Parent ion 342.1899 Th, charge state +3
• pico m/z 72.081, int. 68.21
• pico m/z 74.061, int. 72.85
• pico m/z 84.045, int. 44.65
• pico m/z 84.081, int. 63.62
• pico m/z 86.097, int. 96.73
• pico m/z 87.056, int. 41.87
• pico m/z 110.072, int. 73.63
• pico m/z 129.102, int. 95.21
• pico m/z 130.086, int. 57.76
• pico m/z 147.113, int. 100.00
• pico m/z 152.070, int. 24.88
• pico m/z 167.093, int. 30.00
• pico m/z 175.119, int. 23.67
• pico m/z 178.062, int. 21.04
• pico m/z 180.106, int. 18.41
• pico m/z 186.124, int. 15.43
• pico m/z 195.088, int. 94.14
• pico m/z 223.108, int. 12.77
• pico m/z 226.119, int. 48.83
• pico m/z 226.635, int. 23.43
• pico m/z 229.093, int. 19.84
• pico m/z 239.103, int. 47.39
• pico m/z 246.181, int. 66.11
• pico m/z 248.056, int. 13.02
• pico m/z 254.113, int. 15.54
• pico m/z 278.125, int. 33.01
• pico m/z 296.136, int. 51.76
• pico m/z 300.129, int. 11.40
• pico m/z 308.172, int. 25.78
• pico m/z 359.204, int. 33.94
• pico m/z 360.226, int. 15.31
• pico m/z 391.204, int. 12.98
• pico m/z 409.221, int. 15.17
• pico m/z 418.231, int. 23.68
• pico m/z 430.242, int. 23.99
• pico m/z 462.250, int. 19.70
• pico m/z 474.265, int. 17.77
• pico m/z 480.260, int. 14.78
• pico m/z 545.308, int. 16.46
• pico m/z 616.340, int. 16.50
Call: TGHLAANNVK - almost certain, 99%
Modifications: none; Mass error: +1.7 ppm; Matched intensity: 74%; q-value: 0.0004; Source protein: Large ribosomal subunit protein eL22 (rpl-22, P52819); Protein positions: 55-64; Precursor neutral mass: 1023.548 Da; Order taken from the database: G2-H3
Explained peaks: y1+ (147.11); y1++ (74.06); y2+ (246.18); y3+ (360.23); y4+ (474.27); y5+ (545.31); y6+ (616.34); y9++ (462.25); b3+ (296.14); b4+ (409.22); b5+ (480.26); y1-H2O+ (129.10); y1-NH3+ (130.09); b3-H2O+ (278.13); b4-H2O+ (391.20); int GH-CO (167.09); int GH (195.09); int NN (229.09); int ANN (300.13); int GHL (308.17); V immonium (72.08); K-NH3 immonium (84.08); L/I immonium (86.10); N immonium (87.06); H immonium (110.07)

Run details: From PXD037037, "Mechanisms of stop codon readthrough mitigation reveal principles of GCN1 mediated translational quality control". Organisms in this study: Caenorhabditis elegans and Homo sapiens. Digestion: trypsin. Mass spectrometer Q Exactive HF, fragmentation HCD.